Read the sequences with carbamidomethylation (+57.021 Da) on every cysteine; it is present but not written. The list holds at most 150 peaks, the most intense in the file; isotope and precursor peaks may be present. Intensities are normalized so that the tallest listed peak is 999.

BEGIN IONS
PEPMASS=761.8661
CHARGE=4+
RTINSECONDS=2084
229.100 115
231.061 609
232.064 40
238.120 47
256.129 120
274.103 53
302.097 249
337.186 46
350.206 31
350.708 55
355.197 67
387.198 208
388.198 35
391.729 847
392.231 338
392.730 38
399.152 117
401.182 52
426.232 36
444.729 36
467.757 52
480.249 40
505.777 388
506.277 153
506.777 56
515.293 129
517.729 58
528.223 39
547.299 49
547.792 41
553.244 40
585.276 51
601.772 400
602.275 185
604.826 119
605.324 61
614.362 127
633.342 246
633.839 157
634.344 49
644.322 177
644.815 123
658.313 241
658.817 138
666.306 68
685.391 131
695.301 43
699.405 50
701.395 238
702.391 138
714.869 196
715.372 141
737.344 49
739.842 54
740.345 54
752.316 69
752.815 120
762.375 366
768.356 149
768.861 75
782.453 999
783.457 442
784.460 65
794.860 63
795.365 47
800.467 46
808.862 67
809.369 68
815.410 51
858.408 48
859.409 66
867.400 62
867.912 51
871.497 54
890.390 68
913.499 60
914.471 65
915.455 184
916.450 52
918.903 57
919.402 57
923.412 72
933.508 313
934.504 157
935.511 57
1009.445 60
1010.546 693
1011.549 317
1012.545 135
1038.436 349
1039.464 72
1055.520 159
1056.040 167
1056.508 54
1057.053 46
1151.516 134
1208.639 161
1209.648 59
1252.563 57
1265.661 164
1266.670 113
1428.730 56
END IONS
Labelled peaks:
- y3, 387.20
- y4, 515.29
- y5, 614.36
- y6, 685.39
- y7, 782.45
- y7++, 391.73
- y8, 913.50
- y9, 1010.55
- y9++, 505.78
- y11, 1208.64
- y11++, 604.83
- y12, 1265.66
- y12++, 633.34
- y13, 1428.73
- y13++, 714.87
- y23+++, 815.41
- b2, 231.06
- b3, 302.10
- b4, 399.15
- b14++, 695.30
- b15++, 752.32
- b16++, 808.86
- b17++, 890.39
- b18++, 918.90
- y10-H2O++, 547.30
- y10-NH3++, 547.79
- b20-NH3++, 1009.45
- a3, 274.10
- int PM, 229.10
- int GPT-H2O, 238.12
- int GPT, 256.13
- b2 M+1, 232.06
- y3 M+1, 388.20
- y7++ M+1, 392.23
- y7++ M+2, 392.73
- y9++ M+1, 506.28
- y9++ M+2, 506.78
- y11++ M+1, 605.32
- y12++ M+1, 633.84
- y12++ M+2, 634.34
- y13++ M+1, 715.37
- b15++ M+1, 752.82
- y7 M+1, 783.46
- y7 M+2, 784.46
- b16++ M+1, 809.37
- b18++ M+1, 919.40
- y9 M+1, 1011.55
- y9 M+2, 1012.55
- y11 M+1, 1209.65
- y12 M+1, 1266.67
Top candidate: DDAPAMTAGHHIGDNIYGPTPMPAVKPDR
Match probability: 0.99
Modified residues: none
Cleavages seen: 16 of 28
Species: Caulobacter vibrioides
Order not shown by the fragments: A5-M6, T7-D14, P19-T20, P27-R29

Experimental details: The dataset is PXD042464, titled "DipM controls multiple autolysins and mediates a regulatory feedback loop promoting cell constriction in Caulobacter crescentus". The specimen is from Caulobacter vibrioides. Formaldehyde-crosslinked cells grown in M2G with xylose were lysed (French press, Triton X-100), anti-FLAG magnetic bead pull-down, on-bead trypsin digestion, C18 cleanup, LC-MS/MS on Q Exactive Plus. Experimental condition: strain: NA1000 derivative; material: cells; extract: anti-FLAG co-immunoprecipitation after formaldehyde crosslinking. The protease here was trypsin. Acquisition details: instrument Q Exactive Plus, fragmentation HCD.